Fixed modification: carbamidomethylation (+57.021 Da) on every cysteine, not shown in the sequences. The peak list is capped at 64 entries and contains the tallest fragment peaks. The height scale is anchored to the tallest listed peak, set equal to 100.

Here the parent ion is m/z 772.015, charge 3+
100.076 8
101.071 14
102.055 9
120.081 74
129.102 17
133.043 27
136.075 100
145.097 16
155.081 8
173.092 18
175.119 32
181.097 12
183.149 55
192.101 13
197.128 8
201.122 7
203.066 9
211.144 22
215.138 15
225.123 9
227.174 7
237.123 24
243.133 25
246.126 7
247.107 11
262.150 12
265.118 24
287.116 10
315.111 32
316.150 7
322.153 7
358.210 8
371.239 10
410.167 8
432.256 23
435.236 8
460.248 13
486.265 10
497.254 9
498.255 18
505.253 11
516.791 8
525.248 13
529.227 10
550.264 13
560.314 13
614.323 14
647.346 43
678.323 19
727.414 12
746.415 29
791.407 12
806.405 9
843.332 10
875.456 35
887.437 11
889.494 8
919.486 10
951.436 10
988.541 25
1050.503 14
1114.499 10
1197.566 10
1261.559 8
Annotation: 101.071: imm(Q); 120.081: imm(F); 133.043: imm(C(cam)); 136.075: imm(Y); 175.119: y1; 237.123: a2; 247.107: b2-H2O; 265.118: b2; 315.111: PGC internal; 322.153: y2; 358.210: PIF internal; 371.239: y3-CH4SO; 410.167: b3-H2O; 435.236: y3; 486.265: y4-CH4SO; 525.248: PGCPI internal; 529.227: b4; 550.264: y4; 614.323: y5-CH4SO; 678.323: y5; 791.407: y6; 843.332: b7; 887.437: y7-CH4SO; 951.436: y7; 1050.503: y8-CH4SO; 1114.499: y8; 1197.566: y9-CH4SO; 1261.559: y9
Best match: YTYTPGCPIFYCLQDIM[+15.9949]R, 99%
PTMs: oxidation on M17 | Elemental formula: C104H152N24O30S3 | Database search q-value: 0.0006 | Source protein: Krev interaction trapped protein 1 (KRIT1, O00522) | Observed mass: 2313.023 Da | Order taken from the database: Y1-T2, Y3-T4, P5-C7, P8-I9

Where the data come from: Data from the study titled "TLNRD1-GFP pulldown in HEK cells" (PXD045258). Organism of origin: Homo sapiens. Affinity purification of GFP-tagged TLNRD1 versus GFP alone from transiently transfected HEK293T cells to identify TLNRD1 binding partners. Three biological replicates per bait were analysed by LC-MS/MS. The sample: strain: HEK293T; material: cell lysate; genotype: transient expression of GFP-TLNRD1; treatment: GFP-TLNRD1 bait; medium: DMEM with 10% fetal bovine serum; extract: GFP-Trap pulldown. Protease used: trypsin. Acquisition: HCD on Orbitrap Fusion Lumos.